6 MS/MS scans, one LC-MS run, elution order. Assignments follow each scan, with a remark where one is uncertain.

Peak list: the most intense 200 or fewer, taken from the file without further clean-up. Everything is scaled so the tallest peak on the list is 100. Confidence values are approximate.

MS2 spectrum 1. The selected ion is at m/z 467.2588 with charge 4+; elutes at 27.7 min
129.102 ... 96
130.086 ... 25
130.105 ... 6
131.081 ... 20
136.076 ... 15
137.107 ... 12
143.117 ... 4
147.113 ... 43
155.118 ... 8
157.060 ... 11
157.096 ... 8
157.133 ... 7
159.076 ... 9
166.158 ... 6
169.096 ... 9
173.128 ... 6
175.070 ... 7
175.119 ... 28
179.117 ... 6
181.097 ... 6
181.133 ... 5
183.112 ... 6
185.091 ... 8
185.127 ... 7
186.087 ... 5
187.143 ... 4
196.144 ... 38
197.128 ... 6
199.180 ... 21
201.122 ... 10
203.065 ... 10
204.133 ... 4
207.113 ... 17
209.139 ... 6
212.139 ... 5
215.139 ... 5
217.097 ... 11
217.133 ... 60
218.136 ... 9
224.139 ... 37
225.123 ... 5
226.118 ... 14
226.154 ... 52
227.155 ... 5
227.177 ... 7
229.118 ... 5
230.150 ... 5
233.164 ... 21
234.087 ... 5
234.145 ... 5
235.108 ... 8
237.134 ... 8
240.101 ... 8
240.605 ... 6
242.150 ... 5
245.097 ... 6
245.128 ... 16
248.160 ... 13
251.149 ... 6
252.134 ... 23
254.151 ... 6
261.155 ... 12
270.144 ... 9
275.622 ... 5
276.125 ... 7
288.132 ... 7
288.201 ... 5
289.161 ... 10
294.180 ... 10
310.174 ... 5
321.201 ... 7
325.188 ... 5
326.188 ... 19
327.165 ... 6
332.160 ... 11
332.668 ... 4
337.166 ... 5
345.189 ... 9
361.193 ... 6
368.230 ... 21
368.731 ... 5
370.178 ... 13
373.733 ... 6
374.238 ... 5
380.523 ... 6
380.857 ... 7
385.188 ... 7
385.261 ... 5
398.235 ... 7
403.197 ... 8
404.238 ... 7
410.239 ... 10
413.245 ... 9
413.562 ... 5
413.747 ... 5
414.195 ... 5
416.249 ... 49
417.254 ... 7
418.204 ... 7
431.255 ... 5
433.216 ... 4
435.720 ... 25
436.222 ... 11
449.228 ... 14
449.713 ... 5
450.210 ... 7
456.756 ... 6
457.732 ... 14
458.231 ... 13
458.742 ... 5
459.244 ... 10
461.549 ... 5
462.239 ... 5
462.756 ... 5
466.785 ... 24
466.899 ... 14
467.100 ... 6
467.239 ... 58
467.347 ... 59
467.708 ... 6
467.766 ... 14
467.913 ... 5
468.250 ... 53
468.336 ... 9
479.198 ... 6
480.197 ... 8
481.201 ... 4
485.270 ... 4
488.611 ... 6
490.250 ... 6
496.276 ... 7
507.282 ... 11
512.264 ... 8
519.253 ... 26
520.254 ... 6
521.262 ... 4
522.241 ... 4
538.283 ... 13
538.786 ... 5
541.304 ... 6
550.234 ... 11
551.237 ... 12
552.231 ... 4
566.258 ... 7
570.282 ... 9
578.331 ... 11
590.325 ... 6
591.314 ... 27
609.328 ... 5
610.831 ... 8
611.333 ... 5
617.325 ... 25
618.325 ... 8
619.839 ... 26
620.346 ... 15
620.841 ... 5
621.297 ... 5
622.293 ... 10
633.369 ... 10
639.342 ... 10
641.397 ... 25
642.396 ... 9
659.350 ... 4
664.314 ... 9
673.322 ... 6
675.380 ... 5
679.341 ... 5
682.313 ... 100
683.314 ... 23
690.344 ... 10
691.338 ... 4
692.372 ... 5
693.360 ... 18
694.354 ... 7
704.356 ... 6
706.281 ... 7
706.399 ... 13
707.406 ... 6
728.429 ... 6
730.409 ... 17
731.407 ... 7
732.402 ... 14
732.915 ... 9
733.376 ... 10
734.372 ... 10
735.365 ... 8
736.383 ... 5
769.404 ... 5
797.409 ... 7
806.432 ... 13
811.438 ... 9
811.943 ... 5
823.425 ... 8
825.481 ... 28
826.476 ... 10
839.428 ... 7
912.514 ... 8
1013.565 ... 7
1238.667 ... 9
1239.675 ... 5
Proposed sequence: PFSAPKPQTSPSPKPATK (secure)
Mods: none; Molecular formula: C85H136N22O25; Matched intensity: 28%; Cleavages seen: 13 of 17; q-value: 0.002; Protein: Adenylyl cyclase-associated protein 1 (Cap1, P40124); Position in protein: 298-315; Species: Mus musculus
Matched peaks:
y1-H2O: 129.102
y1-NH3: 130.086
y1-H2O+i: 130.105
y1: 147.113
a2: 217.133
a2+i: 218.136
y2-H2O: 230.150
b2: 245.128
y2: 248.160
int(PAT-H2O): 252.134
int(PAT): 270.144
y6(2+): 321.201
int(PQT): 327.165
b3: 332.160
b4-H2O: 385.188
y4-H2O: 398.235
b4: 403.197
y8-H2O(2+): 404.238
int(PSPK): 410.239
y8(2+): 413.245
y12(3+): 413.562
y8(2+)+i: 413.747
int(PQTS): 414.195
y4: 416.249
y4+i: 417.254
y9(2+): 456.756
prec-H2O(4+): 462.756
y14(3+): 488.611
y10(2+): 507.282
b10-H2O(2+): 512.264
y16(3+): 541.304
int(PSPKPA): 578.331
y17(3+): 590.325
y12-H2O(2+): 610.831
y12-H2O(2+)+i: 611.333
y12(2+): 619.839
y12(2+)+i: 620.346
int(PKPQTS): 639.342
y6: 641.397
y6+i: 642.396
y13-NH3(2+): 675.380
y7: 728.429
y8: 825.481
y9: 912.514
y10: 1013.565
y12: 1238.667
y12+i: 1239.675

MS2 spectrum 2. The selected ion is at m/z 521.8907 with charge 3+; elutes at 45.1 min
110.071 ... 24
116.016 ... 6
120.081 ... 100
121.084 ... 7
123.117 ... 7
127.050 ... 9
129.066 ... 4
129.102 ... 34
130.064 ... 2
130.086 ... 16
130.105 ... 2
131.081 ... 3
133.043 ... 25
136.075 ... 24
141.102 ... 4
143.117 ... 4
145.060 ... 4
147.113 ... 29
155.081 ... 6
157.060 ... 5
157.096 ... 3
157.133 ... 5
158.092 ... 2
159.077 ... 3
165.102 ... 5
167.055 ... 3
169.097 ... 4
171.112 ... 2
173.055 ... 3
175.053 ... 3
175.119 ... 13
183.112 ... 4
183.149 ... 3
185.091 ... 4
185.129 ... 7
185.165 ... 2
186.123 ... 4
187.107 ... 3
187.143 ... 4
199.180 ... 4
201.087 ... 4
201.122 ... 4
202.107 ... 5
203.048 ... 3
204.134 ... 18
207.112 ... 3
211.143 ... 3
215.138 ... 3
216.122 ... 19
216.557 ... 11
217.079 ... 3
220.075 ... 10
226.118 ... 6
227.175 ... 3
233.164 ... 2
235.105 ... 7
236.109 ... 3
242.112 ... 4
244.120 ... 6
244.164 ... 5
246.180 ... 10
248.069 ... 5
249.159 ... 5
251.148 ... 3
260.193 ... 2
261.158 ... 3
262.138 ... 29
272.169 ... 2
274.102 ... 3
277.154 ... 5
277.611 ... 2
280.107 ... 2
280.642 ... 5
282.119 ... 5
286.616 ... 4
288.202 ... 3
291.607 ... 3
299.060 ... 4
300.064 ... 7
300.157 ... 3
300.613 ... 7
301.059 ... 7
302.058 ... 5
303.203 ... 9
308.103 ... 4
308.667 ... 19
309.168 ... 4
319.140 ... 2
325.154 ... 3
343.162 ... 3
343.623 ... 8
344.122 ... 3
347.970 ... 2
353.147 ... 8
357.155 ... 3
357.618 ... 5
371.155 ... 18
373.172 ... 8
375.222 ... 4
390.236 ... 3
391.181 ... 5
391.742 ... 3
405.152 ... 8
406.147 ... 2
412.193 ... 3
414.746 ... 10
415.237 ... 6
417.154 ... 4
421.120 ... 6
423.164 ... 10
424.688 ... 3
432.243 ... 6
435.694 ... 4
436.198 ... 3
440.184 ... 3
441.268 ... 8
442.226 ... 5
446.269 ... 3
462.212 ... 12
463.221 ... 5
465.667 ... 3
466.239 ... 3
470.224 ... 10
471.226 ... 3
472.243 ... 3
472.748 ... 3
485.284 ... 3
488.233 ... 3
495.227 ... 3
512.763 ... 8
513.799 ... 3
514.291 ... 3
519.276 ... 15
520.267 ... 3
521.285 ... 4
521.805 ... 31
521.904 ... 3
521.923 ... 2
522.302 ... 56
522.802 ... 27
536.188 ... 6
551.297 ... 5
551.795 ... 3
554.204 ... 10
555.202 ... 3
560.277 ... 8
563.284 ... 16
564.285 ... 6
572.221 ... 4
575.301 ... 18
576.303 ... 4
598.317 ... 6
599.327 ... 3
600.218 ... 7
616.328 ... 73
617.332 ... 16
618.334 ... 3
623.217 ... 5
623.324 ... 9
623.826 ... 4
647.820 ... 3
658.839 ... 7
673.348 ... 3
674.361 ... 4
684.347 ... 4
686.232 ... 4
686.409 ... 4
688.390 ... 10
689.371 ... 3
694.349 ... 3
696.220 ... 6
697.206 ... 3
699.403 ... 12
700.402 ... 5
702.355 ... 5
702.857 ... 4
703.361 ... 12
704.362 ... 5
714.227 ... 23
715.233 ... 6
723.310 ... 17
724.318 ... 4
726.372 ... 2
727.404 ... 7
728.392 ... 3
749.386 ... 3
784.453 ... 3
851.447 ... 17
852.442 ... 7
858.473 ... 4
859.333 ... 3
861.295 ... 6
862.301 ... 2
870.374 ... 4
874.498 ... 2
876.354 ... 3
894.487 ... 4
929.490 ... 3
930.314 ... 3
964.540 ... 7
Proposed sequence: [Acetyl]-ENHMC[Carbamidomethyl]FSPGSEVK (probable)
Mods: acetylation on the N-terminus and carbamidomethylation on C5; Molecular formula: C65H98N18O23S2; Matched intensity: 37%; Cleavages seen: 9 of 12; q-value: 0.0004; Protein: Galectin-2 (Lgals2, Q9CQW5); Position in protein: 71-83; Species: Mus musculus
Matched peaks:
Imm-H: 110.071
Imm-F: 120.081
Imm-F+i: 121.084
y1-H2O: 129.102
y1-NH3: 130.086
y1-H2O+i: 130.105
Imm-C(cam): 133.043
y1: 147.113
int(SPG): 242.112
y2: 246.180
int(GSE): 274.102
y6-NH3(2+): 300.157
y6(2+): 308.667
y6(2+)+i: 309.168
b5(2+): 357.618
int(PGSE): 371.155
int(GSEV): 373.172
y3: 375.222
b3-H2O: 405.152
b3: 423.164
b7-H2O(2+): 465.667
int(PGSEV): 470.224
int(PGSEV)+i: 471.226
y5: 519.276
b4-H2O: 536.188
b4: 554.204
y6-H2O: 598.317
y6: 616.328
y6+i: 617.332
y6+2i: 618.334
a5: 686.232
b5-H2O: 696.220
b5-NH3: 697.206
y7: 703.361
y7+i: 704.362
b5: 714.227
b5+i: 715.233
b6: 861.295
b6+i: 862.301
b7-H2O: 930.314

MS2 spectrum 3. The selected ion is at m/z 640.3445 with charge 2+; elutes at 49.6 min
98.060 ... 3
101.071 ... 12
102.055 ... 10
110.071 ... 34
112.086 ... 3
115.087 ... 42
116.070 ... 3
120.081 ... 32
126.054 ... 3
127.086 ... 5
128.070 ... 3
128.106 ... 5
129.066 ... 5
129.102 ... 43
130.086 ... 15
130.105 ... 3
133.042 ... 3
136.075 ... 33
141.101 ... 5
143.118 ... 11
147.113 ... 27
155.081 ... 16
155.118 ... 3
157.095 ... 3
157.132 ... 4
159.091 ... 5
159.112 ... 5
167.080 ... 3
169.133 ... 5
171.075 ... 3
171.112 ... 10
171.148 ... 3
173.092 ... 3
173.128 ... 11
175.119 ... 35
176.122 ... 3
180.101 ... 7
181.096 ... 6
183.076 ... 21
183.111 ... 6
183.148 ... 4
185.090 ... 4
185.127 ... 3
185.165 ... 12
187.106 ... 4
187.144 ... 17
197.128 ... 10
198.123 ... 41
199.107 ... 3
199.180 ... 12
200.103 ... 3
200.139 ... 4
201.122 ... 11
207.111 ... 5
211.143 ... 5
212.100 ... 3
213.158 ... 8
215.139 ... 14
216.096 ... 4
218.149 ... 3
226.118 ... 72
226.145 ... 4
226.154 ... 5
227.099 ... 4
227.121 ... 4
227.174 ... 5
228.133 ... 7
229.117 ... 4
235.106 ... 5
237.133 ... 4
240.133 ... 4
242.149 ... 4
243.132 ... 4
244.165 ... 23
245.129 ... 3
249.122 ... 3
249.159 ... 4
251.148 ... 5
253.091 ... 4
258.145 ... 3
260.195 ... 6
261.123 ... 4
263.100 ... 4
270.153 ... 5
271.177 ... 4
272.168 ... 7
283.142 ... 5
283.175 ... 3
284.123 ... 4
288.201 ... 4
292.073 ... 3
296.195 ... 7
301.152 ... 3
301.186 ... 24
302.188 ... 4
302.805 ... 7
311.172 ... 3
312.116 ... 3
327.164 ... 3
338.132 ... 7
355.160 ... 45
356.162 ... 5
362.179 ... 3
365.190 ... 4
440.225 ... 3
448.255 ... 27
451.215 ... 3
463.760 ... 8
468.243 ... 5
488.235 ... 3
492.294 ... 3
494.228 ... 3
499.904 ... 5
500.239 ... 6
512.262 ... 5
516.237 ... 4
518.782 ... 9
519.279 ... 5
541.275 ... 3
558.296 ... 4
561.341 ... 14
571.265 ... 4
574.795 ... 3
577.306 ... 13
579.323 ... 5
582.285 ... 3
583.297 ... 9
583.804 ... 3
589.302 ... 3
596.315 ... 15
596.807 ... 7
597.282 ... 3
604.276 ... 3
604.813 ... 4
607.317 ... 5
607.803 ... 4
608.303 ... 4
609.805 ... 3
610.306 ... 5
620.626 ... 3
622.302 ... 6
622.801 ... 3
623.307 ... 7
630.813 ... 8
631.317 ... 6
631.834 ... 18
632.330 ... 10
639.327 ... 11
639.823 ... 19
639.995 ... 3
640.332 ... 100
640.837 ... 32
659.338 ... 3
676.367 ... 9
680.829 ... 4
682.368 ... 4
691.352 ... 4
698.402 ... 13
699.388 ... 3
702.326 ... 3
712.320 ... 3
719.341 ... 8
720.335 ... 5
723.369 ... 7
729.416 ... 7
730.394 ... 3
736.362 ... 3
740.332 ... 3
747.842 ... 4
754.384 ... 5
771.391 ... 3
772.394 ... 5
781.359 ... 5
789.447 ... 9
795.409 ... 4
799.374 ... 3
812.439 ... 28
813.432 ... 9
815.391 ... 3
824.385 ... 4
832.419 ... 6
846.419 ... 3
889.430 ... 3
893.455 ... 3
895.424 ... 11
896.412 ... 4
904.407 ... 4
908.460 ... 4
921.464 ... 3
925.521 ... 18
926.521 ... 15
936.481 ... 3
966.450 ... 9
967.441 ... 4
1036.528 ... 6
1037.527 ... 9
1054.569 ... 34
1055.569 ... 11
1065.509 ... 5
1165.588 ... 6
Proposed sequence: [Delta:H(2)C(2)]-AQEINHLFGPK (probable)
Mods: an acetaldehyde adduct on the N-terminus; Matched intensity: 44%; Cleavages seen: 10 of 10; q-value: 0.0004; Protein: Aspartoacylase (Aspa, Q8R3P0); Position in protein: 92-102; Species: Mus musculus
Matched peaks:
b1: 98.060
Imm-Q: 101.071
Imm-E: 102.055
Imm-H: 110.071
Imm-F: 120.081
int(GP-CO): 127.086
y1-H2O: 129.102
y1-NH3: 130.086
y1-H2O+i: 130.105
y1: 147.113
int(GP): 155.081
a2: 198.123
int(IN-CO): 200.139
int(EI-CO): 215.139
b2: 226.118
y2-H2O: 226.154
int(IN): 228.133
int(EI): 243.132
y2: 244.165
int(HL): 251.148
y3-H2O: 283.175
y3: 301.186
y3+i: 302.188
a3: 327.164
b3-NH3: 338.132
b3: 355.160
b3+i: 356.162
int(INH): 365.190
y4: 448.255
b4-NH3: 451.215
b4: 468.243
int(NHLF): 512.262
y9-H2O(2+): 518.782
y9-H2O(2+)+i: 519.279
y5: 561.341
b5: 582.285
y10-NH3(2+): 583.297
y10-NH3(2+)+i: 583.804
prec-NH3(2+): 631.834
prec-NH3(2+)+i: 632.330
a6: 691.352
y6: 698.402
b6-NH3: 702.326
b6: 719.341
y7-NH3: 795.409
y7: 812.439
b7-NH3: 815.391
b7: 832.419
y8: 925.521
y8+i: 926.521
b9: 1036.528
y9-NH3: 1037.527
y9: 1054.569
y9+i: 1055.569
y10-NH3: 1165.588

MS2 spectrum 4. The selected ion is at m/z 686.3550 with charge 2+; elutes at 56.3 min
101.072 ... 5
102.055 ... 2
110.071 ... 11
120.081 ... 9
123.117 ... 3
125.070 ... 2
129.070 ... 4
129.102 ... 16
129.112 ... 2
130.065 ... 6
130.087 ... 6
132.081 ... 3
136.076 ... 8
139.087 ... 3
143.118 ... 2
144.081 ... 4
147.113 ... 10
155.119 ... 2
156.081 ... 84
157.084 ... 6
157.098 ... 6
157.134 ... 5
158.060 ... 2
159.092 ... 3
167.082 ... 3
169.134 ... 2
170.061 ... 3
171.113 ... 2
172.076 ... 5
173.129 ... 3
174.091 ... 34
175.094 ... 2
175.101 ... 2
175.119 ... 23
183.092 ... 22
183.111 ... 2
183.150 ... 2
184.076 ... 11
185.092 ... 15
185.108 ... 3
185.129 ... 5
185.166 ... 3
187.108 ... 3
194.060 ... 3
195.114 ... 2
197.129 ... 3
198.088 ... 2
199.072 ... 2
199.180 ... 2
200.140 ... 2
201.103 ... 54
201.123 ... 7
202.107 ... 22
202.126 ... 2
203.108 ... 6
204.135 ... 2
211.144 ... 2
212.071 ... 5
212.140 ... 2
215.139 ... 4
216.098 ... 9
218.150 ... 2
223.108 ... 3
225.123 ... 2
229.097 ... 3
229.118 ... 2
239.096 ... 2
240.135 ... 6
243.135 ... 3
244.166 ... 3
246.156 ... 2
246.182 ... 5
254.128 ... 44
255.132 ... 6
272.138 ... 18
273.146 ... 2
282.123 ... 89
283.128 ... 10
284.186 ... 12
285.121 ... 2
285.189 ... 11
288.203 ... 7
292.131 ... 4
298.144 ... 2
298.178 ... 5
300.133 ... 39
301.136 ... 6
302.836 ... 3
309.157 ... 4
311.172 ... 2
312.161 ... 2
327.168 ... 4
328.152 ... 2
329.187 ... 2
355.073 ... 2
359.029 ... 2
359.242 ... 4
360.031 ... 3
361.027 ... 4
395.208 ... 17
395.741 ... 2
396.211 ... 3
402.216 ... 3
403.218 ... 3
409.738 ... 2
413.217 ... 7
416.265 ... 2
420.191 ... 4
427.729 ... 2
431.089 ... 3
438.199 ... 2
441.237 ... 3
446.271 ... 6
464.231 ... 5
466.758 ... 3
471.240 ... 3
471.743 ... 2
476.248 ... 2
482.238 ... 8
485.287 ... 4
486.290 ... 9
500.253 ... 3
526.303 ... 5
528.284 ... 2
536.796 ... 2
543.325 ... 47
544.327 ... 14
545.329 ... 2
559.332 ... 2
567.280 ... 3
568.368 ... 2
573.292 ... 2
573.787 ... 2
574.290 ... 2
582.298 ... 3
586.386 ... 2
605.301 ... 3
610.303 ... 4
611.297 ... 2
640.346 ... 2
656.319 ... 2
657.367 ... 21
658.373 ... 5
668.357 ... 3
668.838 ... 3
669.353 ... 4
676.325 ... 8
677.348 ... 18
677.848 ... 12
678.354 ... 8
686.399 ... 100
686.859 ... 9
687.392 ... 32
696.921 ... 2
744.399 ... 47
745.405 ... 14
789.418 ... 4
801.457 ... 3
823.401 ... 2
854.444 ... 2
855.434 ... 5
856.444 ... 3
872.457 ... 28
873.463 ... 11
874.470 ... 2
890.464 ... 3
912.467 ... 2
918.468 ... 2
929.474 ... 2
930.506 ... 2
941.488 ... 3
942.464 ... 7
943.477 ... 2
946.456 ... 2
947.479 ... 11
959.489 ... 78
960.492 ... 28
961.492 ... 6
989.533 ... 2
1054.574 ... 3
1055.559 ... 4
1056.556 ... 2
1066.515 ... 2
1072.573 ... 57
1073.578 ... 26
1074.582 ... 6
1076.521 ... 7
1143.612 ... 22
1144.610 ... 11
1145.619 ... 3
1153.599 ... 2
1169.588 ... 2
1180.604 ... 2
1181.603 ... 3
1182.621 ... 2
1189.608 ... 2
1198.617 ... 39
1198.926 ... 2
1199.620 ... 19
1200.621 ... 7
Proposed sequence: [Acetyl]-WALSQSNPSALR (favoured)
Matched peaks:
Imm-Q: 101.072
Imm-R: 129.112
int(PS-CO): 157.098
int(AL-CO): 157.134
Imm-W: 159.092
int(PS-H2O): 167.082
int(LS-CO): 173.129
y1: 175.119
int(LS-H2O): 183.111
int(PS): 185.092
int(AL): 185.129
int(SQ-H2O): 198.088
a1: 201.103
int(LS): 201.123
int(LS)+i: 202.126
int(SQ): 216.098
b1: 229.097
a2: 272.138
b2-H2O: 282.123
b2-H2O+i: 283.128
y2: 288.203
b2: 300.133
b2+i: 301.136
y6(2+): 329.187
y3: 359.242
b3-H2O: 395.208
b3-H2O+i: 396.211
b3: 413.217
y8-H2O(2+): 427.729
y4: 446.271
y9-H2O(2+): 471.240
y9-H2O(2+)+i: 471.743
b4-H2O: 482.238
b4: 500.253
y5-NH3: 526.303
y10(2+): 536.796
y5: 543.325
y5+i: 544.327
y5+2i: 545.329
b5-H2O: 610.303
y6-NH3: 640.346
y6: 657.367
y6+i: 658.373
prec-H2O(2+): 677.348
prec-H2O(2+)+i: 677.848
prec-H2O(2+)+2i: 678.354
y7: 744.399
y7+i: 745.405
y8-H2O: 854.444
y8-NH3: 855.434
y8-NH3+i: 856.444
y8: 872.457
y8+i: 873.463
y8+2i: 874.470
y9-H2O: 941.488
y9-NH3: 942.464
y9: 959.489
y9+i: 960.492
y9+2i: 961.492
y10: 1072.573
y10+i: 1073.578
y10+2i: 1074.582
y11: 1143.612
y11+i: 1144.610
y11+2i: 1145.619

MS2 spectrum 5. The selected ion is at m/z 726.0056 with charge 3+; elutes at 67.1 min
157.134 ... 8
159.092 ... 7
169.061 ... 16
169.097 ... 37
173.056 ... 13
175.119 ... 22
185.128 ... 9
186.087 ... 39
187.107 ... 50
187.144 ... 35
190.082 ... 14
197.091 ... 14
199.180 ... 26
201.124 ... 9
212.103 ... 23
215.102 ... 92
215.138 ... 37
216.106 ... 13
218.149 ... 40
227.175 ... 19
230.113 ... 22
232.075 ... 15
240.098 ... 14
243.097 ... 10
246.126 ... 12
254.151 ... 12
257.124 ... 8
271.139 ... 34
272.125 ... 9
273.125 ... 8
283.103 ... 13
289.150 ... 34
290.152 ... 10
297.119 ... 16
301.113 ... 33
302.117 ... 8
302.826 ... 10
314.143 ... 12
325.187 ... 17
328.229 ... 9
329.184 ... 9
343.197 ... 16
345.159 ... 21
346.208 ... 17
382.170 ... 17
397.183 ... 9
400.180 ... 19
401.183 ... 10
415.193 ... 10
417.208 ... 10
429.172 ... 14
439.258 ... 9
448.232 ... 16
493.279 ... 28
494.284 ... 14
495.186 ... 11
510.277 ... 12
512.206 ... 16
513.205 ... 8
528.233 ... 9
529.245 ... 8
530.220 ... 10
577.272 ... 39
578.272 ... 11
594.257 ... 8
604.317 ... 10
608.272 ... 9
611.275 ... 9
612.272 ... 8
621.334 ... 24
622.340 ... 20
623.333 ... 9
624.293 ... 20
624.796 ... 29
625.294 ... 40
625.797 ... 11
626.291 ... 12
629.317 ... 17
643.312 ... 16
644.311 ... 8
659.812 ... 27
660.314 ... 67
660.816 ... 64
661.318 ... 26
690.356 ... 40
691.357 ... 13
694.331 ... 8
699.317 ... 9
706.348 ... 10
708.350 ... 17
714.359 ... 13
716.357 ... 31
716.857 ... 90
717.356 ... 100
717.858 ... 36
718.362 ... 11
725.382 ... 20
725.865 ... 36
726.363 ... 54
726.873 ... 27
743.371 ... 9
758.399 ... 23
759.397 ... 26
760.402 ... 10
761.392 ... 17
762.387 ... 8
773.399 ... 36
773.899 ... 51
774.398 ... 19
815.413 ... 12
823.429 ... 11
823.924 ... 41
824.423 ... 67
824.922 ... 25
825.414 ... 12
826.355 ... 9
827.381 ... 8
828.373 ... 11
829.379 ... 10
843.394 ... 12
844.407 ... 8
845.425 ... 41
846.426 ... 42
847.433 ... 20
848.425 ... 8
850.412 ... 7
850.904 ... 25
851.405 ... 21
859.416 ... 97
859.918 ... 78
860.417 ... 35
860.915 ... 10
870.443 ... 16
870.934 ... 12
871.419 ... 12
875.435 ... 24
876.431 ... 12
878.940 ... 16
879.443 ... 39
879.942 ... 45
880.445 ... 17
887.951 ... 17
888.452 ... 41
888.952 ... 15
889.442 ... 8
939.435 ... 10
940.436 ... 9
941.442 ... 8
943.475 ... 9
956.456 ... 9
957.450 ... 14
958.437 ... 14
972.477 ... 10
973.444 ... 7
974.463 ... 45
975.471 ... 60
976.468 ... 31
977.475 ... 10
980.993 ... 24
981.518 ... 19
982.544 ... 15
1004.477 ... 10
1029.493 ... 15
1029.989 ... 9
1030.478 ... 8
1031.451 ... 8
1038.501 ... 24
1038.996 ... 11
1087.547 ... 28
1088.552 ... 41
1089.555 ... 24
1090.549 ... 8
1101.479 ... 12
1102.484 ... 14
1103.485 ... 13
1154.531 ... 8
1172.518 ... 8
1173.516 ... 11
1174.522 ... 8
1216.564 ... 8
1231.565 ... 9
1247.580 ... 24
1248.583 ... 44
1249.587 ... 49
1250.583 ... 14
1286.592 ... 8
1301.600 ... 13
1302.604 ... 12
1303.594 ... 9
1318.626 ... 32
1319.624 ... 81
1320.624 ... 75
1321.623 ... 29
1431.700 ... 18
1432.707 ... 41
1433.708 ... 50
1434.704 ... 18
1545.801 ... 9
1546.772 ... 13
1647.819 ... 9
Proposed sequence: [Acetyl]-EATDPRPYEAENAIESWR (outside chance)
Matched peaks:
Imm-W: 159.092
y1: 175.119
a2: 215.102
a2+i: 216.106
b2: 243.097
y3: 448.232
y4: 577.272
y4+i: 578.272
y5: 690.356
y5+i: 691.357
y6: 761.392
y14-H2O(2+): 850.412
y14-NH3(2+): 850.904
y14-NH3(2+)+i: 851.405
y14(2+): 859.416
y14(2+)+i: 859.918
y14(2+)+2i: 860.417
y14(2+)+3i: 860.915
y7: 875.435
y8: 1004.477
b9: 1101.479
b9+i: 1102.484
b9+2i: 1103.485
b10: 1172.518
b10+i: 1173.516
b10+2i: 1174.522

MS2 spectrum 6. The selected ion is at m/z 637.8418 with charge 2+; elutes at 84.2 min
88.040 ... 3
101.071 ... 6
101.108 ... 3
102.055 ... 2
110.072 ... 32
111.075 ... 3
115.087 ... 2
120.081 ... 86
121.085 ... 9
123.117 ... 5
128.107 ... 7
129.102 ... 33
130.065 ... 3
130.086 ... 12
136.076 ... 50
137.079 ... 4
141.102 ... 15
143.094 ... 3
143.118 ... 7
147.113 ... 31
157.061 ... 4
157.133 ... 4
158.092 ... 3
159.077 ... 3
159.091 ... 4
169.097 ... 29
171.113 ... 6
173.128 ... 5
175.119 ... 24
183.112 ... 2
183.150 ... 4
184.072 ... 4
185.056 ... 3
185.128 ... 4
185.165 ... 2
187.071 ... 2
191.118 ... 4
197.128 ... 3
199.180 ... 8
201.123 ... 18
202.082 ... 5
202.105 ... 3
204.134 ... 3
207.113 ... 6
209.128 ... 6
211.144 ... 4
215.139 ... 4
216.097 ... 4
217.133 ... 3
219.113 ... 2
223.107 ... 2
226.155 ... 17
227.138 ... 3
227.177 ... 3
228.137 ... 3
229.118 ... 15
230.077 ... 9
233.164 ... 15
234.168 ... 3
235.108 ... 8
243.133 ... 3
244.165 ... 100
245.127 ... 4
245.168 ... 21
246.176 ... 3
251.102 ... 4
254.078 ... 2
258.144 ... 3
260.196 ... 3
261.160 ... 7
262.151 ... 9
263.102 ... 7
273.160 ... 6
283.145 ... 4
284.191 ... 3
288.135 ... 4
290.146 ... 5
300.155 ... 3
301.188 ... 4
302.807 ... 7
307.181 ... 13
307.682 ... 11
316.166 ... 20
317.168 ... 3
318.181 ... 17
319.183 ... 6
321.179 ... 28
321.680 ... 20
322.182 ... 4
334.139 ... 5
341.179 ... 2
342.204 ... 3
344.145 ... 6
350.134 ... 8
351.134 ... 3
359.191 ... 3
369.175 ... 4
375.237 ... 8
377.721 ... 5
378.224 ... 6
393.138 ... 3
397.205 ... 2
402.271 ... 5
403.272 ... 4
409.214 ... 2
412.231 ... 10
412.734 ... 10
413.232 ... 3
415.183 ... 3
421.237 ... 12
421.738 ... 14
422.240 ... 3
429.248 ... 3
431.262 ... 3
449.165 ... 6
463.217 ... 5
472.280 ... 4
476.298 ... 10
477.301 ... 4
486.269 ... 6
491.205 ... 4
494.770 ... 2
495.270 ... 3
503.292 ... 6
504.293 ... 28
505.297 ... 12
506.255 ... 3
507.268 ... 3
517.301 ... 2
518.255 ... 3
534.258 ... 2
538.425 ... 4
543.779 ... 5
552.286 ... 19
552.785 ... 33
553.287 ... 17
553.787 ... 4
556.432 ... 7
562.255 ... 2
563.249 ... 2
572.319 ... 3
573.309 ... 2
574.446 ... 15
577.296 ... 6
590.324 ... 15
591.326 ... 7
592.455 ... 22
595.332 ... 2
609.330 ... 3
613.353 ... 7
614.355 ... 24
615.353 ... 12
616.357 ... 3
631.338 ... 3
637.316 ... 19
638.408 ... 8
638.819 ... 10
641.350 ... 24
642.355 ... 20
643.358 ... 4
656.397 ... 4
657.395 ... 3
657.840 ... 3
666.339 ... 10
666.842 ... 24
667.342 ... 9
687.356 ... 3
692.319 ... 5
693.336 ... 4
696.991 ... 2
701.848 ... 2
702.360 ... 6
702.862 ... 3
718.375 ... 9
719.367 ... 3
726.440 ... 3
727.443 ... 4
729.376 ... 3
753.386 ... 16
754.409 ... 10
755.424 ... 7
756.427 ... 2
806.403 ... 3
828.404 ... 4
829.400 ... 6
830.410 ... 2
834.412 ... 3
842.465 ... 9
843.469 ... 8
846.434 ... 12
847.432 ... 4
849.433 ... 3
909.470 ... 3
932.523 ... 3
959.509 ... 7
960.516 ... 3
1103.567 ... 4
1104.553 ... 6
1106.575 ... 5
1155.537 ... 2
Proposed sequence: [Delta:H(2)C(2)]-AAFLQSLVEDR (favoured)
Matched peaks:
Imm-D: 88.040
Imm-Q: 101.071
Imm-E: 102.055
Imm-F: 120.081
Imm-F+i: 121.085
a2: 141.102
y1-NH3: 158.092
b2: 169.097
y1: 175.119
y2: 290.146
b3: 316.166
b3+i: 317.168
b4: 429.248
y4: 518.255
y5: 631.338
y6: 718.375
y7-NH3: 829.400
y7-NH3+i: 830.410
y7: 846.434
y7+i: 847.432
y8: 959.509
y8+i: 960.516
y9: 1106.575

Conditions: The biological source of the sample is Mus musculus. The peptides come from proteins digested with trypsin. The spectra were recorded with HCD fragmentation.